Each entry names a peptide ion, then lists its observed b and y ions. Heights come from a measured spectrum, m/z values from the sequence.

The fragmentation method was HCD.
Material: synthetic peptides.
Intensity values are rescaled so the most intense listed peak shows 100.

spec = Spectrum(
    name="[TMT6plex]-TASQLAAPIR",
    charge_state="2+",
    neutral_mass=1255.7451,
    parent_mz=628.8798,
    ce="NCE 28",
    mz=np.array([1082.641, 969.557, 926.542, 872.504, 855.505, 801.467, 768.473, 730.430, 640.414, 617.346, 527.330, 489.287, 456.293, 402.255, 385.256, 331.218, 288.203, 175.119]),
    intensity=np.array([10.35, 2.30, 17.24, 44.82, 11.49, 19.54, 3.45, 12.65, 9.20, 14.94, 17.24, 11.49, 10.35, 31.03, 31.03, 50.59, 1.15, 100.00]),
    ann=["b9", "b8", "y9", "b7", "y8", "b6", "y7", "b5", "y6", "b4", "y5", "b3", "y4", "b2", "y3", "b1", "y2", "y1"]
)

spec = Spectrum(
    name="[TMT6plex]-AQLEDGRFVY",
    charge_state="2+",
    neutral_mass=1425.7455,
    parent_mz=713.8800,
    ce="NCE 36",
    mz=np.array([1126.553, 998.494, 885.410, 843.441, 786.419, 756.367, 671.393, 641.341, 623.343, 573.809, 542.350, 500.275, 429.266, 301.207, 281.150, 182.081]),
    intensity=np.array([9.00, 10.00, 7.00, 14.00, 74.02, 16.00, 33.01, 100.00, 14.00, 13.00, 24.00, 35.01, 35.01, 27.00, 4.00, 9.00]),
    ann=["y9", "y8", "y7", "b6", "b5", "y6", "b4", "y5", "b9^2+", "b8^2+", "b3", "b7^2+", "b2", "b1", "y2", "y1"]
)

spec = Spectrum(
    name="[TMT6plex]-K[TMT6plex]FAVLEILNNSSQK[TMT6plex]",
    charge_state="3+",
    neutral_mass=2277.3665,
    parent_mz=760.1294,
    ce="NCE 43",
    mz=np.array([1259.813, 1146.729, 1019.568, 1017.686, 906.484, 904.602, 805.534, 792.441, 743.974, 734.497, 686.952, 678.398, 630.410, 591.366, 587.428, 573.868, 509.347, 504.334, 452.805, 403.270, 376.276, 367.752, 294.218]),
    intensity=np.array([1.00, 9.00, 3.00, 5.00, 8.00, 9.00, 9.00, 7.00, 1.00, 4.00, 1.00, 12.00, 12.00, 15.00, 8.00, 100.00, 52.00, 12.00, 70.02, 68.99, 29.00, 15.00, 7.00]),
    ann=["b7", "b6", "y7", "b5", "y6", "b4", "b3", "y5", "b9^2+", "b2", "b8^2+", "y4", "b7^2+", "y3", "b1", "b6^2+", "b5^2+", "y2", "b4^2+", "b3^2+", "y1", "b2^2+", "b1^2+"]
)

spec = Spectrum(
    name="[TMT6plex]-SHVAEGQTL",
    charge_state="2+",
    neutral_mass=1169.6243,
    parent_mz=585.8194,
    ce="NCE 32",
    mz=np.array([1039.537, 938.489, 810.431, 753.409, 624.367, 553.330, 547.272, 520.272, 469.748, 454.261, 405.719, 377.208, 361.208, 317.202, 312.687, 233.150, 132.102]),
    intensity=np.array([2.00, 34.01, 39.99, 50.00, 62.01, 60.99, 2.00, 38.99, 100.00, 49.00, 46.00, 58.98, 3.00, 4.00, 31.01, 50.98, 9.00]),
    ann=["b8", "b7", "b6", "b5", "b4", "b3", "y5", "b8^2+", "b7^2+", "b2", "b6^2+", "b5^2+", "y3", "b1", "b4^2+", "y2", "y1"]
)

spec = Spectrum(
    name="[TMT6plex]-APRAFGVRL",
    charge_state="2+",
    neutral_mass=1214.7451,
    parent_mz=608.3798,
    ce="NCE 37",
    mz=np.array([928.557, 915.552, 829.488, 662.398, 591.361, 554.361, 542.833, 464.782, 458.280, 444.293, 415.248, 387.271, 386.737, 313.203, 301.207, 288.203, 132.102]),
    intensity=np.array([13.00, 6.00, 3.00, 9.00, 12.00, 7.00, 100.00, 7.00, 21.00, 3.00, 2.00, 2.00, 1.00, 1.00, 36.01, 4.00, 3.00]),
    ann=["b7", "y8", "b6", "y6", "y5", "b3", "b8^2+", "b7^2+", "y8^2+", "y4", "b6^2+", "y3", "b5^2+", "b4^2+", "b1", "y2", "y1"]
)

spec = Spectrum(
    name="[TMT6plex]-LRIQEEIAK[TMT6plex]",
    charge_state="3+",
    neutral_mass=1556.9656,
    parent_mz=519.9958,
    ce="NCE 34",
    mz=np.array([1182.704, 1111.667, 1059.625, 998.583, 946.541, 869.541, 818.482, 740.498, 689.440, 612.439, 608.367, 591.856, 560.397, 556.337, 499.795, 499.355, 447.313, 435.274, 376.276, 370.753, 343.254, 306.723, 280.702, 250.181, 224.160]),
    intensity=np.array([3.00, 2.00, 1.00, 5.00, 2.00, 2.00, 7.00, 2.00, 16.00, 4.00, 3.00, 13.00, 43.99, 21.00, 79.00, 2.00, 100.00, 29.00, 39.99, 11.00, 5.00, 5.00, 4.00, 17.00, 3.00]),
    ann=["b8", "b7", "y7", "b6", "y6", "b5", "y5", "b4", "y4", "b3", "y8^2+", "b8^2+", "y3", "b7^2+", "b6^2+", "b2", "y2", "b5^2+", "y1", "b4^2+", "b1", "b3^2+", "y3^2+", "b2^2+", "y2^2+"]
)